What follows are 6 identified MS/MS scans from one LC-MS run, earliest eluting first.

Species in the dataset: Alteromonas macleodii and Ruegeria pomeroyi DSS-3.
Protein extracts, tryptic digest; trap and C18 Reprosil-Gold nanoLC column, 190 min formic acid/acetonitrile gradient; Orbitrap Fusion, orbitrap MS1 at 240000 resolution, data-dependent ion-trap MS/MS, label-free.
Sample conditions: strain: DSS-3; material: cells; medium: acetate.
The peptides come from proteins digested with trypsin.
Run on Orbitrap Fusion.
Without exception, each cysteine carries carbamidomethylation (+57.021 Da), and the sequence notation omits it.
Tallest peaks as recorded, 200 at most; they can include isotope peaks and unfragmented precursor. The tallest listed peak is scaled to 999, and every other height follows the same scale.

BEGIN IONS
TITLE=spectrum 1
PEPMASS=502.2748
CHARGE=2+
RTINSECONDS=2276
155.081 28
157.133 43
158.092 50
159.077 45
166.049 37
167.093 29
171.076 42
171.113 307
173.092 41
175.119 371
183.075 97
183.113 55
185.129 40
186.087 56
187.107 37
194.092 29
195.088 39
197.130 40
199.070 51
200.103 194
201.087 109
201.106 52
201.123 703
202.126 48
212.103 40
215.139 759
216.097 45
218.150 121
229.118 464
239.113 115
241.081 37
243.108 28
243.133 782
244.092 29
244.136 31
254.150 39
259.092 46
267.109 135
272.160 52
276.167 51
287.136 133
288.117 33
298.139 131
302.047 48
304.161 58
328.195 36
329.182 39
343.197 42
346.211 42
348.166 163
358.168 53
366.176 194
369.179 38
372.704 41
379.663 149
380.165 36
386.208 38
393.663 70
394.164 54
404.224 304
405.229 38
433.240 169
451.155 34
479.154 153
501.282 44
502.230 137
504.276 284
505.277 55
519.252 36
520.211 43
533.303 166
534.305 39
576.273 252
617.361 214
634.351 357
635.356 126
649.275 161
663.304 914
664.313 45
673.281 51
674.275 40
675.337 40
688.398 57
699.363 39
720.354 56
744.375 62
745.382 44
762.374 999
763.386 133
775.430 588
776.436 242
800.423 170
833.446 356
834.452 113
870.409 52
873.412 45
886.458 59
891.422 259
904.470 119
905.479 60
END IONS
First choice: VESALASQAK
Confidence in the match: 0.99
Calculated monoisotopic mass: 1002.5346 Da
Share of listed intensity explained: 27%
Taxon: Ruegeria pomeroyi
Observed mass: 1002.535 Da
Marked peaks:
a2	201.123
a2+i	202.126
y2	218.150
b2	229.118
SAL-H2O internal	254.150
SAL internal	272.160
ASQ internal	287.136
ESA internal	288.117
b3-H2O	298.139
y3-H2O	328.195
y3-NH3	329.182
SALA internal	343.197
y3	346.211
b4-H2O	369.179
y4	433.240
y5	504.276
y5+i	505.277
y6	617.361
y7	688.398
y8	775.430
y8+i	776.436
y9-H2O	886.458
y9	904.470
y9+i	905.479

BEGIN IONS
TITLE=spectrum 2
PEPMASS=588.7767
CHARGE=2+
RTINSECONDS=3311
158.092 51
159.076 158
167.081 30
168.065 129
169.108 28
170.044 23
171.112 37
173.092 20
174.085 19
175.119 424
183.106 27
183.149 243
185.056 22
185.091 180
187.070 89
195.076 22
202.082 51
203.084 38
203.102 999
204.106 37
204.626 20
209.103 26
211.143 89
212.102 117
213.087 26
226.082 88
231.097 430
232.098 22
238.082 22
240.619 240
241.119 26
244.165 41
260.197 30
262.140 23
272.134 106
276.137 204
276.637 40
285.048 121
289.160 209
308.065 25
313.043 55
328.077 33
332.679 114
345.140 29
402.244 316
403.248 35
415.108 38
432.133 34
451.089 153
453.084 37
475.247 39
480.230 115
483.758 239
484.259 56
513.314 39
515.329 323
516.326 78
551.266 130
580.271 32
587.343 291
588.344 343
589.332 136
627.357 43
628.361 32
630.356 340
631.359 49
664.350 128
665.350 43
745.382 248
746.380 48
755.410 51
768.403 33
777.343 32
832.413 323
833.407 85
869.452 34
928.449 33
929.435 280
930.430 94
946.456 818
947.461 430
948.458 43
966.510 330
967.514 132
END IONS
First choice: TENSDDILNR
Confidence in the match: 0.99
Calculated monoisotopic mass: 1175.5418 Da
Share of listed intensity explained: 53%
Taxon: Ruegeria pomeroyi
Observed mass: 1175.539 Da
Marked peaks:
y1-NH3	158.092
NS-CO internal	174.085
y1	175.119
NS internal	202.082
a2	203.102
a2+i	204.106
b2-H2O	213.087
b2	231.097
b2+i	232.098
y2-NH3	272.134
y2	289.160
b3	345.140
y3	402.244
y3+i	403.248
NSDD internal	432.133
y4	515.329
y5	630.356
y5+i	631.359
y6	745.382
y6+i	746.380
y7	832.413
y8-H2O	928.449
y8-NH3	929.435
y8	946.456
y8+i	947.461
y8+2i	948.458

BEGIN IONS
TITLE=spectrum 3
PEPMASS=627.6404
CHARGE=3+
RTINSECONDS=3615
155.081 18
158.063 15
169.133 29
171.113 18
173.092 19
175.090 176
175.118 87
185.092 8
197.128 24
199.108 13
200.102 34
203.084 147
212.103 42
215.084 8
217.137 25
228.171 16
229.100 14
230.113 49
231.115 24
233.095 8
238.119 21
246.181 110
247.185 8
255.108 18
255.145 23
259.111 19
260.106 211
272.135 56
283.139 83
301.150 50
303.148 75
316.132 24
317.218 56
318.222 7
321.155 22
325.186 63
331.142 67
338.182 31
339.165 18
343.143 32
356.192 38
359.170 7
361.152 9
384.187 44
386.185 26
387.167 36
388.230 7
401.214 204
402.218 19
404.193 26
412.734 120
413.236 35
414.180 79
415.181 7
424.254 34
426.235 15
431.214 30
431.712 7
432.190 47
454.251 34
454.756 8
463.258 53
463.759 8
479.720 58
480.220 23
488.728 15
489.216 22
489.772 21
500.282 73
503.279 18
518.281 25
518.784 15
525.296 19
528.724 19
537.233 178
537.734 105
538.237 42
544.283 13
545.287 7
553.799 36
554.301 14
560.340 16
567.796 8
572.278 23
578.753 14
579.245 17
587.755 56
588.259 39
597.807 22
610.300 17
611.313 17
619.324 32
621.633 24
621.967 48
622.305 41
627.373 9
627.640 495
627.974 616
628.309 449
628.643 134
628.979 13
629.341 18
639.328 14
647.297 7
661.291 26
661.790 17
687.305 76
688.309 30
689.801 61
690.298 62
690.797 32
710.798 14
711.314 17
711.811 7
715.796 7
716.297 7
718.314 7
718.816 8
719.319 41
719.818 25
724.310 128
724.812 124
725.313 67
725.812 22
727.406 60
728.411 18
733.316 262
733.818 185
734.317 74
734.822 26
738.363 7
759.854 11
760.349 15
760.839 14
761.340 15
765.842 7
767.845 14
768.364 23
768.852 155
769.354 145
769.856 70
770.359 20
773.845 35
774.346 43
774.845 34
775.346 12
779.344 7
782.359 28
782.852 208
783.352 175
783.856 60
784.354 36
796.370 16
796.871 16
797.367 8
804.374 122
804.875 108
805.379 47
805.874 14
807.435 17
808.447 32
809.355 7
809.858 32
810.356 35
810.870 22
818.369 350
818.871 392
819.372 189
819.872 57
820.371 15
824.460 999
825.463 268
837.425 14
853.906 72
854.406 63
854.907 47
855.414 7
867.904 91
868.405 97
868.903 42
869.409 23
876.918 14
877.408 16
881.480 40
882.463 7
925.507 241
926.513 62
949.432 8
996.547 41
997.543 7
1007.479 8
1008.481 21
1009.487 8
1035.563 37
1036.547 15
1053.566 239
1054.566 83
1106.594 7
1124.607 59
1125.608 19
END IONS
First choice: RDSGGVDRDDTFGSVAVK
Confidence in the match: 0.99
Calculated monoisotopic mass: 1879.9024 Da
Share of listed intensity explained: 45%
Taxon: Ruegeria pomeroyi
Observed mass: 1879.899 Da
Marked peaks:
y2-H2O	228.171
y2	246.181
y2+i	247.185
b2-NH3	255.108
b2	272.135
SGGV internal	301.150
y3	317.218
y3+i	318.222
b3	359.170
b9²⁺	479.720
b9²⁺+i	480.220
b10-NH3²⁺	528.724
b10²⁺	537.233
b10²⁺+i	537.734
b10²⁺+2i	538.237
a6	544.283
a6+i	545.287
y6	560.340
b6	572.278
b11-H2O²⁺	578.753
b11-NH3²⁺	579.245
b11²⁺	587.755
b11²⁺+i	588.259
y11²⁺	597.807
precursor-H2O³⁺	621.633
precursor-NH3³⁺	621.967
precursor-NH3³⁺+i	622.305
precursor³⁺	627.640
precursor³⁺+i	627.974
b12²⁺	661.291
b12²⁺+i	661.790
b7	687.305
b7+i	688.309
b13²⁺	689.801
b13²⁺+i	690.298
b13²⁺+2i	690.797
b14-H2O²⁺	724.310
b14-H2O²⁺+i	724.812
b14-H2O²⁺+2i	725.313
b14-H2O²⁺+3i	725.812
b14²⁺	733.316
b14²⁺+i	733.818
b14²⁺+2i	734.317
b14²⁺+3i	734.822
b15-H2O²⁺	773.845
b15-H2O²⁺+i	774.346
b15-H2O²⁺+2i	774.845
b15-H2O²⁺+3i	775.346
b15²⁺	782.852
b15²⁺+i	783.352
b15²⁺+2i	783.856
b15²⁺+3i	784.354
y8	808.447
b16-NH3²⁺	809.858
b16-NH3²⁺+i	810.356
b16²⁺	818.369
b16²⁺+i	818.871
b16²⁺+2i	819.372
b16²⁺+3i	819.872
y17-H2O²⁺	853.906
y17-H2O²⁺+i	854.406
y17-H2O²⁺+2i	854.907
y17-H2O²⁺+3i	855.414
b17²⁺	867.904
b17²⁺+i	868.405
b17²⁺+2i	868.903
b17²⁺+3i	869.409
Probable second peptide in the scan: MAGATPVQVPER [z=2] - y1 175.118, b2 203.084, b3 260.106, b4 331.142, y3 401.214, b5 432.190, y4 500.282, b7 628.309, y6 727.406, y7 824.460, y8 925.507, y9 996.547, y10 1053.566, y11 1124.607

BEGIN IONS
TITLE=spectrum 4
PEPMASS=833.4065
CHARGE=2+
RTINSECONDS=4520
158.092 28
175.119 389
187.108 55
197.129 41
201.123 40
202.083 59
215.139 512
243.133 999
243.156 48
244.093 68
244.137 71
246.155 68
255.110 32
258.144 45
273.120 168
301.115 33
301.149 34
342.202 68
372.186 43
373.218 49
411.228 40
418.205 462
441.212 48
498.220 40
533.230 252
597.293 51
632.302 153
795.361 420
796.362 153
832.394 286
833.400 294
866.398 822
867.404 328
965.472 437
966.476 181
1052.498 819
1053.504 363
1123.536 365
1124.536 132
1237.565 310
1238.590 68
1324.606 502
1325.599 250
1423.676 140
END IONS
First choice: LEVSNASVAYVDQDR
Confidence in the match: 0.99
Calculated monoisotopic mass: 1664.8006 Da
Share of listed intensity explained: 89%
Taxon: Ruegeria pomeroyi
Observed mass: 1664.798 Da
Marked peaks:
y1-NH3	158.092
y1	175.119
VS internal	187.108
SN internal	202.083
a2	215.139
b2	243.133
DQ internal	244.093
b2+i	244.137
ASV internal	258.144
y2-NH3	273.120
VSN internal	301.149
b3	342.202
VSNA internal	372.186
y3	418.205
y4	533.230
b6-NH3	597.293
y5	632.302
y6	795.361
y6+i	796.362
precursor²⁺	833.400
y7	866.398
y7+i	867.404
y8	965.472
y8+i	966.476
y9	1052.498
y9+i	1053.504
y10	1123.536
y10+i	1124.536
y12	1324.606
y12+i	1325.599
y13	1423.676

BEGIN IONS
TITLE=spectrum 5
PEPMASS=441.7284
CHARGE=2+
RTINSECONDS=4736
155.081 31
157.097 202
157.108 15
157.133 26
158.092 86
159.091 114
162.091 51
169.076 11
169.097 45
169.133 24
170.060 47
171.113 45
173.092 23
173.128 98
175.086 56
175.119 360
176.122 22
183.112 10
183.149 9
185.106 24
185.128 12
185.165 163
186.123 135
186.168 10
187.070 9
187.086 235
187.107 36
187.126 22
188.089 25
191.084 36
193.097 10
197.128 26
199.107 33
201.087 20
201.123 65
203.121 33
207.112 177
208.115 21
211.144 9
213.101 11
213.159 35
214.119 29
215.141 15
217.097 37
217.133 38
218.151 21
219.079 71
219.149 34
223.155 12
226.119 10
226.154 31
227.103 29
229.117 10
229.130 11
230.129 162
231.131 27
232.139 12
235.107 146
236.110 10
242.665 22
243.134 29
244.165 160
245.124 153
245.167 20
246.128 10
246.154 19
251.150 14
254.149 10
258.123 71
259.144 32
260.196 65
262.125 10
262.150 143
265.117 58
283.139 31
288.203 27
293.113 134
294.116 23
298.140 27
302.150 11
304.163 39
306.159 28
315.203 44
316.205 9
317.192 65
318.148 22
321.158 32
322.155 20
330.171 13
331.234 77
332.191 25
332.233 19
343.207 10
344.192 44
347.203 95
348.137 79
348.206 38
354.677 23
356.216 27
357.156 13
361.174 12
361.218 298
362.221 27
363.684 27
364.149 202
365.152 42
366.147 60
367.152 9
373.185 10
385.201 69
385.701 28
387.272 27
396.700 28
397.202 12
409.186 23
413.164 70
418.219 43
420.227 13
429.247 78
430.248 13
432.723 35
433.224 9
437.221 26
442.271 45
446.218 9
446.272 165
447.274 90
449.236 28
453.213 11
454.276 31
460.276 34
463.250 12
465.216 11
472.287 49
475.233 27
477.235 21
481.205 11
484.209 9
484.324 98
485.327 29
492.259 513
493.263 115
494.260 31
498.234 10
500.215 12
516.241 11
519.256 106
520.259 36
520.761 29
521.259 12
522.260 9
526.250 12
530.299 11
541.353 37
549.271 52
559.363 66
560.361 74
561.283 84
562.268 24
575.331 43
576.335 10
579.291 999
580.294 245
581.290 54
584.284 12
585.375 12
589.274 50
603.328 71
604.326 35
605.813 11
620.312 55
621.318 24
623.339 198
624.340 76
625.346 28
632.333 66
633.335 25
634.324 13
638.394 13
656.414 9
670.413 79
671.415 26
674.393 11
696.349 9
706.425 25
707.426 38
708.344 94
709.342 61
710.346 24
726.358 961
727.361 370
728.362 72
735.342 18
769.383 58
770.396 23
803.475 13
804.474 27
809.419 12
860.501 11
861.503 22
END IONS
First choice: GVFSMVSR
Confidence in the match: 0.99
Calculated monoisotopic mass: 881.4429 Da
Share of listed intensity explained: 49%
Taxon: Ruegeria pomeroyi
Observed mass: 881.442 Da
Marked peaks:
b2	157.097
y1-H2O	157.108
y1-NH3	158.092
VS-H2O internal	169.097
y1	175.119
y1+i	176.122
VS internal	187.107
SM-CO internal	191.084
FS-CO internal	207.112
FS-CO internal+i	208.115
FS-H2O internal	217.097
SM internal	219.079
FS internal	235.107
FS internal+i	236.110
y2-NH3	245.124
y2-NH3+i	246.128
y2	262.150
b3	304.163
SMV internal	318.148
y3-H2O	343.207
y3-NH3	344.192
FSM-H2O internal	348.137
y6-H2O²⁺	354.677
y3	361.218
y3+i	362.221
y6²⁺	363.684
FSM internal	366.147
FSM internal+i	367.152
b4-H2O	373.185
precursor-H2O²⁺	432.723
precursor-H2O²⁺+i	433.224
VFSM internal	465.216
y4-NH3	475.233
y4	492.259
y4+i	493.263
y5-H2O	561.283
y5-NH3	562.268
y5	579.291
y5+i	580.294
b7	708.344
b7+i	709.342
b7+2i	710.346
y6	726.358
y6+i	727.361
y6+2i	728.362
Probable second peptide in the scan: NVSGTGPFIVTAR [z=3] - b2 214.119, y2 246.154, y3 347.203, y4 446.272, b6 516.241, y6 706.425, y7 803.475, y8 860.501

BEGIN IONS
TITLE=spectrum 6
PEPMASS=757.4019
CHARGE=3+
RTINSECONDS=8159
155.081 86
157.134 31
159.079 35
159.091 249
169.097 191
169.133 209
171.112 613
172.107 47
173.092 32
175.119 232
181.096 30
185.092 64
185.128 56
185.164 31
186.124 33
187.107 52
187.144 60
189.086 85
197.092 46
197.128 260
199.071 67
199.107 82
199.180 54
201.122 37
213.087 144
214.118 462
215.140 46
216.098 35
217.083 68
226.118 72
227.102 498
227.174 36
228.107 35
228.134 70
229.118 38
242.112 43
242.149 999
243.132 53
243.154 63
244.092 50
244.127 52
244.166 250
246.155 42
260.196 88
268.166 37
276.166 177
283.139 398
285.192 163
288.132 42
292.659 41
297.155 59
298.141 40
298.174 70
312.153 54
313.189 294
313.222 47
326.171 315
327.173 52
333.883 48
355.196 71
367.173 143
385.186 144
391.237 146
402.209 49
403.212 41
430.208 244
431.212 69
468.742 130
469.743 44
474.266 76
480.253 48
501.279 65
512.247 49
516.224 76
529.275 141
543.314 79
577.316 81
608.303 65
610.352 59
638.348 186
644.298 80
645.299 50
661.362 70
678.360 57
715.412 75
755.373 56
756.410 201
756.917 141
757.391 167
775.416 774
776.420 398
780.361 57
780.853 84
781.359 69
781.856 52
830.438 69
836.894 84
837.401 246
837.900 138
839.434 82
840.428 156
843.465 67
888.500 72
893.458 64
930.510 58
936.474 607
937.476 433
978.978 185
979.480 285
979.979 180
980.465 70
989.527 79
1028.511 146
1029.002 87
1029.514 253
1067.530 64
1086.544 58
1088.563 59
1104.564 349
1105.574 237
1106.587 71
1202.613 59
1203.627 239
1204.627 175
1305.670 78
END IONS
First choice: GLAAPEVPGQFVDTLPTWMLK
Confidence in the match: 0.99
Calculated monoisotopic mass: 2269.1817 Da
Share of listed intensity explained: 40%
Taxon: Ruegeria pomeroyi
Observed mass: 2269.184 Da
Marked peaks:
Imm-W	159.091
b2	171.112
b3	242.149
b3+i	243.154
y2	260.196
PGQ internal	283.139
a4	285.192
APE internal	298.141
b4	313.189
PEV internal	326.171
PEV internal+i	327.173
PTW-H2O internal	367.173
PTW internal	385.186
y3	391.237
PGQF internal	430.208
WML internal	431.212
PTWM internal	516.224
PGQFV internal	529.275
y4	577.316
PEVPGQ internal	608.303
a7	610.352
b7	638.348
PGQFVD internal	644.298
PGQFVD internal+i	645.299
y5	678.360
y6	775.416
y6+i	776.420
y7	888.500
y9	1104.564
y9+i	1105.574
y9+2i	1106.587